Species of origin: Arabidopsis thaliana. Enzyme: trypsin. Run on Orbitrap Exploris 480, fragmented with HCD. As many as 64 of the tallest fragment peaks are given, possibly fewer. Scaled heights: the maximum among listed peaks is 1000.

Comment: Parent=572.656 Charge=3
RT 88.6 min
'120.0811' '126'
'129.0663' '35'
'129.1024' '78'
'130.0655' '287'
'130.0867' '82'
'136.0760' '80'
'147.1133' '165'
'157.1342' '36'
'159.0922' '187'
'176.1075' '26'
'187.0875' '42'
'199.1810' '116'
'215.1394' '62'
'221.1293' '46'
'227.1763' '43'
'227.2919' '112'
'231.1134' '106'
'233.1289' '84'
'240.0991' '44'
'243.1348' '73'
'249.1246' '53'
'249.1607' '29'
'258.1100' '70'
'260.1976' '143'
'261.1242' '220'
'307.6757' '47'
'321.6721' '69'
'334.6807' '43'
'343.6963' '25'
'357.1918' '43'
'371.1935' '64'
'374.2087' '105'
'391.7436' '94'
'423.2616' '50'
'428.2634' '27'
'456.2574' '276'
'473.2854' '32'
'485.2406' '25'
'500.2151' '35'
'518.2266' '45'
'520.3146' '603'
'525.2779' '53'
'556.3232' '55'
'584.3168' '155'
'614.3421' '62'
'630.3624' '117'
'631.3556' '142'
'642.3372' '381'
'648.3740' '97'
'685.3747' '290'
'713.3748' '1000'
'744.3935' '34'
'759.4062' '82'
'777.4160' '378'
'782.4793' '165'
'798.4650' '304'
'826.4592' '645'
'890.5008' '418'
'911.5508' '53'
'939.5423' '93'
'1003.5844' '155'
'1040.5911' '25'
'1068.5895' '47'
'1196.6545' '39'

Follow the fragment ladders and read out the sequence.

The precursor sits at m/z 572.656 with charge 3+, so the neutral mass is 1714.946 Da.

We read the y series from the C-terminus, starting from water plus a proton (19.018):
y1 147.1133: +128.0955 = K
y2 260.1976: +113.0843 = L/I
y3 423.2616: +163.0640 = Y
y4 520.3146: +97.0530 = P
y5 648.3740: +128.0594 = Q
y6 777.4160: +129.0420 = E
y7 890.5008: +113.0848 = L/I
y8 1003.5844: +113.0836 = L/I
Delta (MH+ - last y): 712.37 = a stretch of undetermined residues

b ions: N-terminus first, starting mass one proton (1.007):
b ion 456.2574: +455.2501 = a stretch of undetermined residues
b ion 642.3372: +186.0798 = W
b ion 713.3748: +71.0376 = A
b ion 826.4592: +113.0844 = L/I
b ion 939.5423: +113.0831 = L/I
b ion 1068.5895: +129.0472 = E
b ion 1196.6545: +128.0650 = Q

Reading, N- to C-terminus: <455.2501>WALLEQPYLK (unresolved stretches are given as masses). Mass does not tell L from I, so L stands for either.

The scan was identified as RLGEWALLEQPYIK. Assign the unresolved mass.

RLGE weighs 455.249, for the gap of 455.2501.
Peptide mass: 1714.941 Da (calculated).

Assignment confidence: firm
What each peak is: 147.1133 (y1); 260.1976 (y2); 423.2616 (y3); 520.3146 (y4); 648.3740 (y5); 777.4160 (y6); 890.5008 (y7); 1003.5844 (y8); 456.2574 (b4); 642.3372 (b5); 321.6721 (b5²⁺); 713.3748 (b6); 357.1918 (b6²⁺); 826.4592 (b7); 939.5423 (b8); 1068.5895 (b9); 1196.6545 (b10); 129.1024 (y1-H2O); 130.0867 (y1-NH3); 759.4062 (y6-H2O); 428.2634 (a4); 614.3421 (a5); 798.4650 (a7); 911.5508 (a8); 1040.5911 (a9); 199.1810 (int(LL-CO)); 215.1394 (int(LE-CO)); 227.1763 (int(LL)); 233.1289 (int(PY-CO)); 240.0991 (int(EQ-H2O)); 243.1348 (int(LE)); 258.1100 (int(EQ)); 261.1242 (int(PY)); 371.1935 (int(LEQ)); 374.2087 (int(PYI)); 518.2266 (int(EQPY)); 136.0760 (Y immonium); 159.0922 (W immonium)